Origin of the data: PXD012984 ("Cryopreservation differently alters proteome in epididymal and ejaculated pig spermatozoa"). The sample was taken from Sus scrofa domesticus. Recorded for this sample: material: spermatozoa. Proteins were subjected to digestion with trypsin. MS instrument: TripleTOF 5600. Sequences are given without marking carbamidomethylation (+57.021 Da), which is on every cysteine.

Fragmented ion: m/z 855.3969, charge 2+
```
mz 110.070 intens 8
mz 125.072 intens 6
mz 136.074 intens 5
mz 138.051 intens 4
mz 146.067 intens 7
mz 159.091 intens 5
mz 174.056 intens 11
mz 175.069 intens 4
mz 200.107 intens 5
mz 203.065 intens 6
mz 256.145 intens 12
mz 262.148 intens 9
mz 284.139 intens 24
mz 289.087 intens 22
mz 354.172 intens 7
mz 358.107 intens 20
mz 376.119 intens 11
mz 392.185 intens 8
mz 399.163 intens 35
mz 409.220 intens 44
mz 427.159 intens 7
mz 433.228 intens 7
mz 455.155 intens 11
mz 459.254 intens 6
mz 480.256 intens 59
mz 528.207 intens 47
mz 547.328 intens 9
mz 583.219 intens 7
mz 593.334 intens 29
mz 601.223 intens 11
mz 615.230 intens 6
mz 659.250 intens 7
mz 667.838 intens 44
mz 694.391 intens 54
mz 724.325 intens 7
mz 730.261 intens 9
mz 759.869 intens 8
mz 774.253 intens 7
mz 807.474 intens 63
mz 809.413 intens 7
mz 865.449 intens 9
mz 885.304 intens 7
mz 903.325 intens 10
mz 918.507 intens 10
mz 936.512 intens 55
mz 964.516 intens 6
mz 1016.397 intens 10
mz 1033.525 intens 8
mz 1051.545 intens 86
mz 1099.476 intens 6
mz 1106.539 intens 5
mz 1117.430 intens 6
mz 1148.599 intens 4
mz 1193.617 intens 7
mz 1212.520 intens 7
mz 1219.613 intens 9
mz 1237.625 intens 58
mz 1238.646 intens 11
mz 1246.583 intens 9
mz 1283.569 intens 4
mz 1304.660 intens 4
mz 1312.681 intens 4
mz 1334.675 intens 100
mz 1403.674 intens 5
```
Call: [Acetyl]-MDSPWDELTLAFSR
Confidence: 99%
Molecular formula: C76H112N18O25S
Calculated monoisotopic mass: 1708.7767 Da
Precursor mass error: +1.5 ppm
Share of listed intensity explained: 78%
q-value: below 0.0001
Taxon: Sus scrofa
Neutral mass: 1708.779 Da
Ion assignments: 159.091 imm W, 174.056 b1+, 203.065 internal DS, 256.145 internal PW-CO, 262.148 y2+, 284.139 internal PW, 289.087 b2+, 358.107 b3-H2O+, 376.119 b3+, 409.220 y3+, 455.155 b4-H2O+, 480.256 y4+, 528.207 internal PWDE, 593.334 y5+, 659.250 b5+, 667.838 y11++, 694.391 y6+, 759.869 y13-H2O++, 807.474 y7+, 885.304 b7-H2O+, 903.325 b7+, 918.507 y8-H2O+, 936.512 y8+, 1016.397 b8+, 1033.525 y9-H2O+, 1051.545 y9+, 1117.430 b9+, 1212.520 b10-H2O+, 1219.613 y10-H2O+, 1237.625 y10+, 1283.569 b11-H2O+, 1334.675 y11+, 1403.674 y12-H2O+